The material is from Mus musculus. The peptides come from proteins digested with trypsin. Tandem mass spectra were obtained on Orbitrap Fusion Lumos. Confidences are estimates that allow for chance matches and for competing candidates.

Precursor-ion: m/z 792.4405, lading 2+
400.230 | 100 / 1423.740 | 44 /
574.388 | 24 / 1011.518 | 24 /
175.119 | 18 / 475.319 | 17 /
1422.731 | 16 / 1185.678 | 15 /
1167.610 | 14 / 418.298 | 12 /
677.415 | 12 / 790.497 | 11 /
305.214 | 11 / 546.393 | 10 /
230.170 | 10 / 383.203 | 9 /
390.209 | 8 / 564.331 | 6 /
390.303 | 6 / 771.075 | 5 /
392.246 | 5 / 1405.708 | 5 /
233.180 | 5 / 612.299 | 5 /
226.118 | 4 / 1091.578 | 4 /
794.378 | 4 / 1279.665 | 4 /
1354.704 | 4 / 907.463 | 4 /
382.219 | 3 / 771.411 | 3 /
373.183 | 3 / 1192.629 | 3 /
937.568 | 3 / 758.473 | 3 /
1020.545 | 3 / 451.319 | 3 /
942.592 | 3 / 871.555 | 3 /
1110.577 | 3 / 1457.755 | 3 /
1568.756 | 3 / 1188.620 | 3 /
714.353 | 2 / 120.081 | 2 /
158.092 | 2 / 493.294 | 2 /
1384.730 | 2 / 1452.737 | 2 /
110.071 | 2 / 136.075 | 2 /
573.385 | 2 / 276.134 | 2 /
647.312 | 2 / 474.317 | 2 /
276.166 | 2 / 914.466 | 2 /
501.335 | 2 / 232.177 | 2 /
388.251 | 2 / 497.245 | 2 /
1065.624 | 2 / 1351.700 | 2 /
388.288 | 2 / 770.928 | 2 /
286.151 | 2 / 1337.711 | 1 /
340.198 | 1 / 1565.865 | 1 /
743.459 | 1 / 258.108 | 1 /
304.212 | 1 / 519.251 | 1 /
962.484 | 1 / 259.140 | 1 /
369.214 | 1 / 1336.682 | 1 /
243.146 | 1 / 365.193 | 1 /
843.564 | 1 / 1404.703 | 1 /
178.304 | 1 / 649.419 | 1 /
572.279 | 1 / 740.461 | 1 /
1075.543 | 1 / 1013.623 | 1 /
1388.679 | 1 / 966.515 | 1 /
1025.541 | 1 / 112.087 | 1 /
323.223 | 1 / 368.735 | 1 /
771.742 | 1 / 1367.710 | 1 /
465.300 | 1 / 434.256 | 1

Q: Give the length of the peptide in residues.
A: Residue count: 11.

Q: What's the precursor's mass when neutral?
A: A neutral mass of 1582.866 Da follows from (m/z − 1.00728) × 2.

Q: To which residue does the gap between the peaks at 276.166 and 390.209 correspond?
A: Observed 114.043, residue mass 114.043, matched to asparagine (N).

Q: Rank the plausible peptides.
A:
- [TMTpro]-STALLFQENTR, probability 0.99

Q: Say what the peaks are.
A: 112.087 imm(R-NH3), 120.081 imm(F), 158.092 y1-NH3, 175.119 y1, 259.140 y2-NH3, 276.166 y2, 305.214 intact tag, 373.183 y3-NH3, 390.209 y3, 392.246 b1, 465.300 a2, 493.294 b2, 519.251 y4, 564.331 b3, 647.312 y5, 649.419 a4, 677.415 b4, 790.497 b5, 794.378 y6, 907.463 y7, 937.568 b6, 1020.545 y8, 1065.624 b7, 1091.578 y9, 1192.629 y10

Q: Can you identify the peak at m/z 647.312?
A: m/z 647.312 is due to y5, that is, the last 5 residues (QENTR), charge 1+.

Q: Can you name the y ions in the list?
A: y1, y2, y3, y4, y5, y6, y7, y8, y9 and y10.